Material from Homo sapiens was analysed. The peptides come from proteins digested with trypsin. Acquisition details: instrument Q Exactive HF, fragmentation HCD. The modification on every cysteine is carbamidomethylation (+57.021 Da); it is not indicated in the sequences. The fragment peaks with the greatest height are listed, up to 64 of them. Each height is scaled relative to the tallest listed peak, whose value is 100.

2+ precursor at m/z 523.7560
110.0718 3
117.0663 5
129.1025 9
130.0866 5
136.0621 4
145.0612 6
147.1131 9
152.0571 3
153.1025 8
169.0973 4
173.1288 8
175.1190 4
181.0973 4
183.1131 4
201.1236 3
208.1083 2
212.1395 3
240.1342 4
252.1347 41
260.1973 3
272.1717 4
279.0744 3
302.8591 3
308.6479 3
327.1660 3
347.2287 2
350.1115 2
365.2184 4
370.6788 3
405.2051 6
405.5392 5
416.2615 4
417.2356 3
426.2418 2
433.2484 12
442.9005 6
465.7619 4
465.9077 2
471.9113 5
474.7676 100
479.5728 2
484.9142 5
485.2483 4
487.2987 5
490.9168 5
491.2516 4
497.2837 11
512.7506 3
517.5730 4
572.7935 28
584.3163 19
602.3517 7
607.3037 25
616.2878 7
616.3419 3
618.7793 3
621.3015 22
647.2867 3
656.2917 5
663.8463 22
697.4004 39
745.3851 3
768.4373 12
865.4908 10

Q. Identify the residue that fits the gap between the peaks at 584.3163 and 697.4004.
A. The observed gap, 113.0841, agrees with the residue mass of leucine or isoleucine (L/I), 113.0841.

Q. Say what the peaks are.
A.
474.7676 → parent-H3PO4^2+
252.1347 → b3-H3PO4
697.4004 → y6
584.3163 → y5
768.4373 → y7
433.2484 → y8^2+
497.2837 → y4
865.4908 → y8
173.1288 → int LS-CO
183.1131 → int LS-H2O
272.1717 → y2
181.0973 → b2-H3PO4
169.0973 → int PA
365.2184 → b4-H3PO4
201.1236 → int LS
279.0744 → b2
417.2356 → b8-H3PO4^2+
647.2867 → b6
350.1115 → b3

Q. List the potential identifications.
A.
- T[+79.9663]PALSPQRP - 0.99

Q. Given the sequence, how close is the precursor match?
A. A theoretical m/z of 523.7552 puts the error at +1.6 ppm.

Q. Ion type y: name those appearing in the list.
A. y2, y4, y5, y6, y7 and y8.

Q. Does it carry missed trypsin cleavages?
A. There are none.

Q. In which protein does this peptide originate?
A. Synapsin-2 (SYN2, Q92777), residues 421 to 429.